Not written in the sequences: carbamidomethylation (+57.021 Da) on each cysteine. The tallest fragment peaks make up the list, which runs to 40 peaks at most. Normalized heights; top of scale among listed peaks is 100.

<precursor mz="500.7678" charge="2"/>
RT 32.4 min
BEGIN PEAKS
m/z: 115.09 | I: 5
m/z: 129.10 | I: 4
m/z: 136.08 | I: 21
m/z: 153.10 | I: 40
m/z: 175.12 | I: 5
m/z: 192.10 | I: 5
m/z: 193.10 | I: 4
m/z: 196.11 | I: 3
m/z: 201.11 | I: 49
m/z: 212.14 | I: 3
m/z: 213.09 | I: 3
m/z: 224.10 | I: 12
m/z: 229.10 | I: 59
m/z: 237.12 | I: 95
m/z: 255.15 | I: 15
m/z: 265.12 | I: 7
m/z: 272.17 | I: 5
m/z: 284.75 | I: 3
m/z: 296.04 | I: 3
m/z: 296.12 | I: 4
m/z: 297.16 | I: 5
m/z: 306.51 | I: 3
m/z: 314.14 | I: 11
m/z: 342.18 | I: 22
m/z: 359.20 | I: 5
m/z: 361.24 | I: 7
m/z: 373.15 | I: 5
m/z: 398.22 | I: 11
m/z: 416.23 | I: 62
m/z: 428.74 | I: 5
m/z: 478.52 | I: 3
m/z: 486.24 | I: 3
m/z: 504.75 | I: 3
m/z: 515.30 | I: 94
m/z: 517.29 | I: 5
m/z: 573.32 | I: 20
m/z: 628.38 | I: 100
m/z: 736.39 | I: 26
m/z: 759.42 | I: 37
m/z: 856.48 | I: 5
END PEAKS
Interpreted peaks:
175.12  y1 +R
272.17  y2 +P
359.20  y3 +S
416.23  y4 +G
515.30  y5 +V
628.38  y6 +I
759.42  y7 +M
856.48  y8 +P
428.74  y8++
373.15  b4
486.24  b5 +I
255.15  y2-NH3
398.22  y4-H2O
224.10  b3-H2O
201.11  internal PM-CO
229.10  internal PM
342.18  internal PMI
Peptide call: GSPMIVGSPR (prob. 99%)
Mods: none
Intensity explained: 64%
Cleavages seen: 8 of 9
Measured neutral mass: 999.521 Da
Order taken from the database: G1-S2

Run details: In terms of species, the sample is from Homo sapiens. Fragment ions were generated by HCD.